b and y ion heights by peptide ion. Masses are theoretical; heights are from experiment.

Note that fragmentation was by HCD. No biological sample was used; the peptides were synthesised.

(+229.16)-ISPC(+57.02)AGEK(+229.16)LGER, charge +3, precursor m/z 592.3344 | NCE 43
175.119	92	y1+
304.162	5	y2+
343.254	84	b1+
361.183	16	y3+
416.266	20	y5++
430.286	100	b2+
474.267	16	y4+
480.787	4	y6++
509.298	7	y7++
527.339	2	b3+
544.817	9	y8++
624.832	10	y9++
651.368	26	b8++
673.358	65	y10++
687.370	18	b4+
707.910	8	b9++
716.874	64	y11++
736.421	7	b10++
758.407	8	b5+
800.942	18	b11++
815.428	10	b6+
831.525	6	y5+
944.471	11	b7+
1017.589	9	y7+
1088.626	7	y8+
1248.657	6	y9+
1345.710	9	y10+
1432.742	6	y11+

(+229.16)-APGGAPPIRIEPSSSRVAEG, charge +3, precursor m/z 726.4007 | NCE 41
205.082	3	y2+
276.119	2	y3+
301.207	97	b1+
398.260	2	b2+
455.282	4	b3+
512.303	33	b4+
523.819	10	b9++
531.289	4	y5+
583.340	100	b5+
618.321	4	y6+
644.336	2	y12++
644.882	14	b11++
680.393	2	b6+
705.353	4	y7+
736.925	5	b13++
749.405	2	y14++
780.441	5	b14++
792.385	5	y8+
797.931	13	y15++
823.957	5	b15++
833.450	5	y16++
889.437	63	y9+
938.997	33	y19++
1018.480	11	y10+
1131.564	14	y11+

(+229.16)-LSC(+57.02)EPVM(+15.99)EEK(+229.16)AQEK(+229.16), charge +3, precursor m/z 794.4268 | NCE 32
343.254	66	b1+
376.276	51	y1+
430.286	25	b2+
505.318	26	y2+
531.340	59	y5++
590.317	21	b3+
595.861	57	y6++
633.377	35	y3+
660.382	27	y7++
704.414	45	y4+
719.360	100	b4+
733.900	12	y8++
783.434	4	y9++
816.412	8	b5+
831.960	48	y10++
839.433	18	b10++
874.952	12	b11++
896.482	9	y11++
915.481	25	b6+
938.981	8	b12++
976.497	9	y12++
1003.502	18	b13++
1020.013	36	y13++
1061.672	9	y5+
1062.516	4	b7+
1190.714	5	y6+
1191.559	4	b8+
1319.757	6	y7+

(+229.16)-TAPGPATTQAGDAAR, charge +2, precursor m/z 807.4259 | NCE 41
175.119	46	y1+
246.156	6	y2+
317.193	95	y3+
331.218	100	b1+
402.255	66	b2+
432.220	5	y4+
481.239	2	y10++
489.242	11	y5+
529.765	2	y11++
556.329	24	b4+
560.279	13	y6+
606.802	2	y13++
688.337	9	y7+
724.419	13	b6+
789.385	13	y8+
825.467	7	b7+
890.433	12	y9+
926.514	4	b8+
961.470	6	y10+
1054.573	3	b9+
1058.522	12	y11+
1115.544	15	y12+
1125.610	1	b10+
1212.597	52	y13+
1283.634	14	y14+
1297.659	4	b12+
1368.696	1	b13+

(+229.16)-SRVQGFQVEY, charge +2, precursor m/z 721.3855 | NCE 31
182.081	6	y1+
311.124	2	y2+
379.230	2	b5++
410.192	1	y3+
452.764	7	b6++
473.303	4	b2+
516.793	79	b7++
566.327	42	b8++
572.372	2	b3+
630.849	100	b9++
700.430	4	b4+
757.452	4	b5+
904.520	10	b6+
1032.579	21	b7+
1125.569	2	y9+
1131.647	9	b8+
1260.690	5	b9+

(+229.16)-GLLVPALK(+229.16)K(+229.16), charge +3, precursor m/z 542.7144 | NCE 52
287.192	59	b1+
367.270	1	y2++
376.276	28	y1+
400.276	100	b2+
423.812	2	y3++
459.331	1	y4++
507.857	7	y5++
513.360	68	b3+
557.392	1	y6++
612.428	21	b4+
733.534	3	y2+
780.518	2	b6+
846.618	1	y3+
917.655	2	y4+
1014.708	5	y5+

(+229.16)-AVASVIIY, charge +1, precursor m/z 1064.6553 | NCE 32
301.207	19	b1+
400.276	28	b2+
471.313	34	b3+
558.345	74	b4+
657.413	98	b5+
770.497	100	b6+
883.581	35	b7+

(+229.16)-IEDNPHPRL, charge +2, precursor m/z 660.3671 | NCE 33
343.254	13	b1+
385.256	16	y3+
468.243	3	b6++
472.297	9	b2+
587.324	100	b3+
594.820	19	b8++
619.367	14	y5+
701.367	21	b4+
733.410	86	y6+
848.437	5	y7+
935.478	18	b6+
977.480	12	y8+

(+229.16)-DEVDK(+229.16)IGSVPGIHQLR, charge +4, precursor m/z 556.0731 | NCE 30
175.119	7	y1+
277.164	26	y4++
288.203	4	y2+
333.706	4	y5++
345.197	4	b1+
362.217	4	y6++
410.743	100	y7++
416.262	13	y3+
460.277	3	y8++
474.240	5	b2+
511.986	2	y12+++
523.300	43	b5++
532.304	1	y10++
553.320	32	y4+
573.308	6	b3+
579.842	12	b6++
602.677	4	b13+++
608.353	25	b7++
645.363	2	b14+++
651.869	80	b8++
666.405	4	y5+
683.058	1	b15+++
688.335	3	b4+
701.403	68	b9++
723.426	15	y6+
778.440	20	b11++
820.479	50	y7+
834.982	9	b12++

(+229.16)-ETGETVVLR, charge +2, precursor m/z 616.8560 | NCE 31
175.119	100	y1+
288.203	6	y2+
359.213	30	b1+
387.271	6	y3+
460.260	10	b2+
486.340	3	y4+
517.282	4	b3+
587.388	31	y5+
646.325	35	b4+
747.372	57	b5+
773.452	17	y7+
846.441	83	b6+
874.499	49	y8+
945.509	75	b7+
1058.593	52	b8+

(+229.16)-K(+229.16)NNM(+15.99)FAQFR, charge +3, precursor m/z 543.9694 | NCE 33
175.119	100	y1+
294.218	40	b1++
351.239	30	b2++
408.261	60	b3++
481.778	40	b4++
521.283	20	y4+
555.312	30	b5++
590.831	30	b6++
654.860	40	b7++
668.352	20	y5+
728.395	10	b8++

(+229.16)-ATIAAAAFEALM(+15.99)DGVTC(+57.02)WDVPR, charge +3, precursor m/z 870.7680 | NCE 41
175.119	28	y1+
272.172	73	y2+
301.207	7	b1+
371.240	44	y3+
402.255	16	b2+
486.267	8	y4+
515.339	21	b3+
586.376	43	b4+
657.413	74	b5+
672.346	9	y5+
728.450	76	b6+
799.488	100	b7+
832.377	11	y6+
933.425	26	y7+
946.556	14	b8+
1032.493	5	y8+
1075.599	15	b9+
1089.515	20	y9+
1146.636	9	b10+
1204.542	12	y10+

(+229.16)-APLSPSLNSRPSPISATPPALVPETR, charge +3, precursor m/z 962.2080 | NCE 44
175.119	47	y1+
276.167	77	y2+
301.207	100	b1+
398.260	14	b2+
405.209	2	y3+
490.282	2	y9++
502.262	50	y4+
511.344	25	b3+
598.376	35	b4+
601.330	10	y5+
626.864	3	b10++
714.414	10	y6+
718.907	4	b12++
767.433	1	b13++
782.461	16	b6+
785.452	8	y7+
823.975	3	b14++
882.504	15	y8+
895.545	5	b7+
903.010	3	b16++
938.518	1	y18++
953.533	6	b17++
979.557	41	y9+
995.539	2	y19++
1009.588	5	b8+
1050.586	2	b19++
1080.605	7	y10+
1096.620	3	b9+
1144.124	2	y22++
1151.642	6	y11+
1187.640	2	y23++
1238.674	9	y12+
1252.721	2	b10+
1292.708	3	y25++
1351.758	3	y13+
1448.811	9	y14+
1535.843	3	y15+
1632.896	13	y16+